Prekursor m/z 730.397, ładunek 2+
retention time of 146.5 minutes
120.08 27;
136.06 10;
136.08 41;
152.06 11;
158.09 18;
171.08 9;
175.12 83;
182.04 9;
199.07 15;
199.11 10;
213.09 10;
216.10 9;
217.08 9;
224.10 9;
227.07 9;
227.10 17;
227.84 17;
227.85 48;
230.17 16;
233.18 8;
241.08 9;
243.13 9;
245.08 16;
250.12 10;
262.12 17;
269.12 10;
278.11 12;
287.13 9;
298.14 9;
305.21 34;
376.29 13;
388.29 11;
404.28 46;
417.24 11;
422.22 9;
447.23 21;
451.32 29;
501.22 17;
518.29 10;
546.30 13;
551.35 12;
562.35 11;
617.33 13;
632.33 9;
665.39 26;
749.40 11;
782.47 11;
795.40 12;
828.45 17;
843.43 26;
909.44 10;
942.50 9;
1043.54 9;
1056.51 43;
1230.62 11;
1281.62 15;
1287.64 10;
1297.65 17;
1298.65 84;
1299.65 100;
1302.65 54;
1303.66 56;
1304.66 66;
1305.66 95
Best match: [TMTpro]-VFNYNTLER
Assignment confidence: 99%
Close rivals: -
Bond coverage: 7 of 8; Taxon: Homo sapiens; Measured neutral mass: 1458.779 Da; Residues whose order the peaks leave open: L7-E8
Annotated peaks: Imm-F at 120.08, Imm-Y at 136.08, y1-NH3 at 158.09, y1 at 175.12, y2-NH3 at 287.13, whole tag at 305.21, a1 at 376.29, b1 at 404.28, y3 at 417.24, y4 at 518.29, b2 at 551.35, y5 at 632.33, b3 at 665.39, y6 at 795.40, b4 at 828.45, y7 at 909.44, b5 at 942.50, b6 at 1043.54, y8 at 1056.51

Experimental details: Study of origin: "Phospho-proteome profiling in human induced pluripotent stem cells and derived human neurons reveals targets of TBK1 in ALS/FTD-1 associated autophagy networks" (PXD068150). The sample material stems from Homo sapiens. Sample conditions: method: TMTpro 18-plex, Orbitrap HCD MS2. Protease used: trypsin. Fragmentation: HCD.